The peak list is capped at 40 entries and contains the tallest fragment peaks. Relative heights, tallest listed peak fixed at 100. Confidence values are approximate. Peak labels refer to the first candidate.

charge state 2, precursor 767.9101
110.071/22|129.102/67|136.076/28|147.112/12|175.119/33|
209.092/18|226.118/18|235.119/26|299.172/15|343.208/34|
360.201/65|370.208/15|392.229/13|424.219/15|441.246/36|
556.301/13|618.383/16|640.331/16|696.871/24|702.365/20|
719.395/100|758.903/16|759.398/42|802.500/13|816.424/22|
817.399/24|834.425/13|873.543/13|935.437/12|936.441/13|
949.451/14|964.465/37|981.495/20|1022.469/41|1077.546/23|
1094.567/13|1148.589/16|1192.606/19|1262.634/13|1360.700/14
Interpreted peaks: 719.395 y_6; 759.398 precursor-17^2; 964.465 y_8-17; 441.246 b_5; 343.208 y_3; 175.119 y_1; 136.076 immonium Y; 817.399 y_7-17; 696.871 y_12^2; 1077.546 y_9-17; 816.424 b_8; 981.495 y_8; 702.365 y_6-17; 1192.606 b_11; 640.331 y_11^2; 1148.589 y_10-17; 758.903 precursor-18^2; 299.172 internal-ALN; 370.208 b_4; 424.219 b_5-17; 1360.700 b_13; 1262.634 y_11-17; 1094.567 y_9; 834.425 y_7
Peptide call: AALNALFDYGRPAR
Estimated probability: 0.99
Alternative assignments: none
Modifications: none; Chemical formula: C69H107N21O19; Matched intensity: 62%; Protein match: Bifunctional protein PyrR (pyrR, B2ULR4); Position in protein: 114-127; Protein's organism: Akkermansia muciniphila; Observed mass: 1533.806 Da; Order not shown by the fragments: Y9-R11, P12-A13

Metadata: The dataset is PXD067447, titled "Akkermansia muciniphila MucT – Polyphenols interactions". The biological source of the sample is Akkermansia muciniphila ATCC BAA-835. The sample: strain: MucT (ATCC BAA-835); material: cells; medium: basal medium; treatment: vehicle control; time: 12 h. Enzyme: trypsin. Instrument used: Orbitrap Exploris 480. Fragmentation used: HCD.